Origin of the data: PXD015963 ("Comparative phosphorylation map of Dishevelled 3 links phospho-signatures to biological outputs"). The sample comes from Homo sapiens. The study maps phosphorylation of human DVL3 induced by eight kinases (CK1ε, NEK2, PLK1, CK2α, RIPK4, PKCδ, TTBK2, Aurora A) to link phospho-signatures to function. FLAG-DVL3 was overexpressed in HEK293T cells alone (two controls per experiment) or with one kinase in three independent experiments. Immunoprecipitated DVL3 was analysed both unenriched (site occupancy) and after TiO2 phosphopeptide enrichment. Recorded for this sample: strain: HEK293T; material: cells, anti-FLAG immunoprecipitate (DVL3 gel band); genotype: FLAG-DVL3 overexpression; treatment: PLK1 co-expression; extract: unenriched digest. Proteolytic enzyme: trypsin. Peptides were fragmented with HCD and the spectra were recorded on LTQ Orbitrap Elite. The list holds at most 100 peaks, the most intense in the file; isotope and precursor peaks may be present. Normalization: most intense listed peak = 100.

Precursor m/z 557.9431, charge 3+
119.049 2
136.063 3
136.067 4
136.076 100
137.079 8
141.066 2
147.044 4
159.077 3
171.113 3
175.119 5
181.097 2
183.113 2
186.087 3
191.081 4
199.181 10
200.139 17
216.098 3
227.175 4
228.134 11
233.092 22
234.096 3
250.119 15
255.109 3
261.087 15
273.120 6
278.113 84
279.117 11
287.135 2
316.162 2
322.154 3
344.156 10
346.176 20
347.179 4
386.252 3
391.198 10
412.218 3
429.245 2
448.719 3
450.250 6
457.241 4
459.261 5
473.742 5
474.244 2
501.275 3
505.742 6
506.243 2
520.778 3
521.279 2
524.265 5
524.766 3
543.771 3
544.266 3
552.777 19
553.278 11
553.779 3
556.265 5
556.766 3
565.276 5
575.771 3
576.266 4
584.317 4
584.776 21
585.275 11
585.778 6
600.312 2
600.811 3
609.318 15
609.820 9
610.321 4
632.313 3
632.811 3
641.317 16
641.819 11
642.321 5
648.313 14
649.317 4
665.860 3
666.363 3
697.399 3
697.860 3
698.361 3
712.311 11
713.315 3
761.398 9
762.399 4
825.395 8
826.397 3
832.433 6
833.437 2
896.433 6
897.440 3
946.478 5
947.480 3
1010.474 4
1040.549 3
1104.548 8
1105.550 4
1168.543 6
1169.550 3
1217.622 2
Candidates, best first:
#1 YNILGTNAIM[Oxidation]DKM[Oxidation]R (prob. 99%)
Elemental formula: C70H118N20O23S2
Calculated monoisotopic mass: 1670.8120 Da
Mass error: -2.7 ppm
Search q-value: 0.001
Taxon: Homo sapiens
Observed mass: 1670.807 Da
Residues the ladder does not order: Y1-N2
Annotation: 136.08 Y immonium, 137.08 Y immonium 13C, 141.07 internal GT-H2O, 159.08 internal GT, 171.11 internal LG, 175.12 y1, 186.09 internal NA, 199.18 internal IL-CO, 200.14 internal NI-CO, 216.10 internal TN, 227.18 internal IL, 228.13 internal NI, 250.12 a2, 255.11 internal GTN-H2O, 261.09 b2-NH3, 273.12 internal GTN, 278.11 b2, 279.12 b2 13C, 287.14 internal TNA, 322.15 y2, 344.16 internal GTNA, 386.25 y3-CH4SO, 391.20 b3, 448.72 y7++, 450.25 y3, 473.74 y8-CH4SO++, 474.24 y8-CH4SO++ 13C, 501.28 y4-CH4SO, 505.74 y8++, 506.24 y8++ 13C, 524.27 y9-CH4SO++, 524.77 y9-CH4SO++ 13C, 552.78 y10-CH4SO++, 553.28 y10-CH4SO++ 13C, 553.78 y10-CH4SO++ 13C2, 556.27 y9++, 556.77 y9++ 13C, 565.28 y4, 575.77 y10-H2O++, 576.27 y10-NH3++, 584.78 y10++, 585.28 y10++ 13C, 585.78 y10++ 13C2, 609.32 y11-CH4SO++, 609.82 y11-CH4SO++ 13C, 610.32 y11-CH4SO++ 13C2, 632.31 y11-H2O++, 632.81 y11-NH3++, 641.32 y11++, 641.82 y11++ 13C, 642.32 y11++ 13C2, 648.31 y5-CH4SO, 649.32 y5-CH4SO 13C, 665.86 y12-CH4SO++, 666.36 y12-CH4SO++ 13C, 697.86 y12++, 698.36 y12++ 13C, 712.31 y5, 713.32 y5 13C, 761.40 y6-CH4SO, 762.40 y6-CH4SO 13C, 825.40 y6, 826.40 y6 13C, 832.43 y7-CH4SO, 833.44 y7-CH4SO 13C, 896.43 y7, 897.44 y7 13C, 946.48 y8-CH4SO, 947.48 y8-CH4SO 13C, 1010.47 y8, 1104.55 y10-CH4SO, 1105.55 y10-CH4SO 13C, 1168.54 y10, 1169.55 y10 13C, 1217.62 y11-CH4SO